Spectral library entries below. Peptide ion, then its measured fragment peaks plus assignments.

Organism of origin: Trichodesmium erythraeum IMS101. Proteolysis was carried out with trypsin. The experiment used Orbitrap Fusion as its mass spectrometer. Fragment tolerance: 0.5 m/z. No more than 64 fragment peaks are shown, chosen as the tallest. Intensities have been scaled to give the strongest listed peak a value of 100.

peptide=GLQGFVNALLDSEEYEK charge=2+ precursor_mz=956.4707
129.15/17 = y1-H2O,143.16/39 = a2,171.10/21 = b2,185.14/27,186.13/30,203.14/15,205.05/13,258.14/15 = y2-H2O,276.13/24 = y2,282.14/16 = b3-NH3
285.18/20,299.16/40 = b3,316.06/22,333.15/34,346.13/19,347.19/18,356.14/40 = b4,373.13/26,387.22/17,401.20/33
404.18/14,413.20/14,415.18/24,432.24/14,439.17/49 = y3,440.25/14 = y3 13C,445.22/13,458.19/18,461.15/21,472.21/19
475.28/22 = a5,483.17/14,503.24/15 = b5,527.26/13,529.27/17,550.19/22 = y4-H2O,555.26/17,557.29/16,568.23/49 = y4,569.29/16 = y4 13C
574.25/25 = a6,585.24/14 = b6-NH3,600.25/30,601.27/14,697.28/21 = y5,784.30/100 = y6,785.31/33 = y6 13C,899.33/78 = y7,900.34/35,980.45/14
980.91/21,1012.42/91 = y8,1013.38/40 = y8 13C,1125.45/65 = y9,1126.46/27 = y9 13C,1196.51/39 = y10,1197.51/22 = y10 13C,1293.51/16 = y11-NH3,1310.54/76 = y11,1311.53/44 = y11 13C
1409.61/44 = y12,1410.60/28 = y12 13C,1613.70/17 = y14,1614.64/16 = y14 13C
Confidence: 0.99